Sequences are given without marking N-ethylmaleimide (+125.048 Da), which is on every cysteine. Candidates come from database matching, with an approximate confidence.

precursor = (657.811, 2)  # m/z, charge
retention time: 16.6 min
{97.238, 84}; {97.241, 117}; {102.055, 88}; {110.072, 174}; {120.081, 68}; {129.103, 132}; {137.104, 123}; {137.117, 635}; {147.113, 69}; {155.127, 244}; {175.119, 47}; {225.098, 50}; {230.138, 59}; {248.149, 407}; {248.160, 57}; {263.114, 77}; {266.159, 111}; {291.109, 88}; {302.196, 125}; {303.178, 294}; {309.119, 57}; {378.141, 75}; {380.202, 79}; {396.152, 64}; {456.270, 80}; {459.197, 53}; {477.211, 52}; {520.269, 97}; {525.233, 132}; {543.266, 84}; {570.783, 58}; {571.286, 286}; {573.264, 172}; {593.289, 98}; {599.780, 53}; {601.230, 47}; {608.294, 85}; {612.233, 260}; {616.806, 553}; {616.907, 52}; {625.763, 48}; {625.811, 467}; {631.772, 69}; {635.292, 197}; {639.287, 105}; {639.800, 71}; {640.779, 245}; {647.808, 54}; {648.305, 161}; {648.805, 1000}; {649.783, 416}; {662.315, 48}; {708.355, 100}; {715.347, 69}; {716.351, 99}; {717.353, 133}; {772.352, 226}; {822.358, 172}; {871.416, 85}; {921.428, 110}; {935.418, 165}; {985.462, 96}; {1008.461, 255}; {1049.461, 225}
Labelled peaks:
648.81,precursor-H2O++
137.12,y1-H2O
625.81,precursor-CH4SO++
248.15,b2-H2O
155.13,y1
772.35,y6
1049.46,y8
635.29,y5
110.07,imm H
935.42,y7
525.23,y8++
302.20,y2
266.16,b2
708.36,y6-CH4SO
593.29,y9++
520.27,y4
985.46,y8-CH4SO
102.06,a1
871.42,y7-CH4SO
543.27,b4
456.27,y4-CH4SO
380.20,b3
120.08,imm F
662.32,b5-H2O
Candidate: EK[Label:13C(6)15N(2)]NYHDAM[Oxidation]FK[Label:13C(6)15N(2)]
Posterior probability: 99%
PTMs: a heavy SILAC label on K2, oxidation on M8 and a heavy SILAC label on K10; Bonds covered: 8 of 9; From protein: Eukaryotic translation initiation factor 3 subunit L (eIF3l, Q9VTU4); Taxon: Drosophila melanogaster

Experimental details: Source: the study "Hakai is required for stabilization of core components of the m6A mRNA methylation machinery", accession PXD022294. The sample analysed here came from Drosophila melanogaster. Sample conditions: strain: S2R+; material: cells; silac mix: Hakai knockdown (heavy) vs lacZ control knockdown (light), forward. Proteins were digested with trypsin. Setup: Q Exactive Plus, HCD.